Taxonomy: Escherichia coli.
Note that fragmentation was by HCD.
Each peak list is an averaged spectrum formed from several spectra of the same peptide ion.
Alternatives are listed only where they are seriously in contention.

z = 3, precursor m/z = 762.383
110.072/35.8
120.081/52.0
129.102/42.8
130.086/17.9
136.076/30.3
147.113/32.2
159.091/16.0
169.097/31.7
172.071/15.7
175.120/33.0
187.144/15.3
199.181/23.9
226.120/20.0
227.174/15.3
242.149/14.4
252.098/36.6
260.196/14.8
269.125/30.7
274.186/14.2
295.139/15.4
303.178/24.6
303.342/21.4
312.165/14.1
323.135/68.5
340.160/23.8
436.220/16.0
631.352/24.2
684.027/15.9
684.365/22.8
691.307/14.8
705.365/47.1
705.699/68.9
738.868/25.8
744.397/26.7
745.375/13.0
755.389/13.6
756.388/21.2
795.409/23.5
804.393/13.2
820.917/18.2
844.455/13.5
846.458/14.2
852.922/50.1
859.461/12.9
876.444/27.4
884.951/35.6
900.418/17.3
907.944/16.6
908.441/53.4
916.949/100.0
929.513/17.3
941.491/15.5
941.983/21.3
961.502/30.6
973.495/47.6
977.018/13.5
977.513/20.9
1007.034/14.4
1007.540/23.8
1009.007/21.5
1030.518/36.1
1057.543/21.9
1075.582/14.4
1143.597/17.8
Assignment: NGPAIQDLWM(ox)LLNGDKAEQR (confidence 99%)
Modified residues: oxidation on M10 | Bonds covered: 12 of 19 | Residues whose order the peaks leave open: N1-G2, W9-M10, L12-D15, K16-E18
Assigned peaks:
mz,ion
175.120,y1
303.178,y2
631.352,y5
1030.518,y9
1143.597,y10
738.868,y12^2
795.409,y13^2
852.922,y14^2
916.949,y15^2
973.495,y16^2
1009.007,y17^2
1057.543,y18^2
705.365,y18^3
172.071,b2
269.125,b3
340.160,b4
900.418,y8-17
820.917,y14-64^2
884.951,y15-64^2
907.944,y15-18^2
908.441,y15-17^2
941.491,y16-64^2
977.018,y17-64^2
252.098,b3-17
323.135,b4-17
436.220,b5-17
312.165,a4
756.388,p-18^3
169.097,PA internal
199.181,LL-28 internal
226.120,GPA internal
227.174,LL internal
242.149,IQ internal
159.091,immonium W
705.699,y18^3 isotope
941.983,y16-64^2 isotope
977.513,y17-64^2 isotope